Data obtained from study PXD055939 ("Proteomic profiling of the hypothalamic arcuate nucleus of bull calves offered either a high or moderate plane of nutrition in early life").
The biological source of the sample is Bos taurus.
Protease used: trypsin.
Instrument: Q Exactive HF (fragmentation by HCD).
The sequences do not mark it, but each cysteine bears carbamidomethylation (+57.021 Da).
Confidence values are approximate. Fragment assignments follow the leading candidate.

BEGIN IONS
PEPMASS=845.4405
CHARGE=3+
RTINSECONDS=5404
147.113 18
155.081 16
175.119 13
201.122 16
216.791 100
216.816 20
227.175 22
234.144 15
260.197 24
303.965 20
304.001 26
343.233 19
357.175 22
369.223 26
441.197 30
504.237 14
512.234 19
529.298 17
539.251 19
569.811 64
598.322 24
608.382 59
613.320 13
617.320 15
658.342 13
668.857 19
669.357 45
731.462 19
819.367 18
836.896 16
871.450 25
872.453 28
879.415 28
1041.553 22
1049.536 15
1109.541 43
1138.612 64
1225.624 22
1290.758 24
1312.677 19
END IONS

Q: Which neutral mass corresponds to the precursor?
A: 2533.300 Da, i.e. (m/z − 1.00728) × 3.

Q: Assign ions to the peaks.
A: 147.113 (y1); 260.197 (y2); 529.298 (y5); 658.342 (y6); 871.450 (y8); 1041.553 (y10); 1138.612 (y11); 569.811 (y11(2+)); 613.320 (y12(2+)); 1312.677 (y13); 357.175 (b4); 598.322 (b6); 669.357 (b7); 1109.541 (b11); 155.081 (internal PG); 201.122 (internal IS); 441.197 (internal PDLD)

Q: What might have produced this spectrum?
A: {"IGGEIQAPDLDISSPGINVEGPDIK": 0.99}

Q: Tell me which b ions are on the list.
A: b4, b6, b7 and b11.

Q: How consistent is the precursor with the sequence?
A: Calc. m/z 845.4377, error +3.4 ppm.

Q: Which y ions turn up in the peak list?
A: y1, y2, y5, y6, y8, y10, y11, y12 and y13.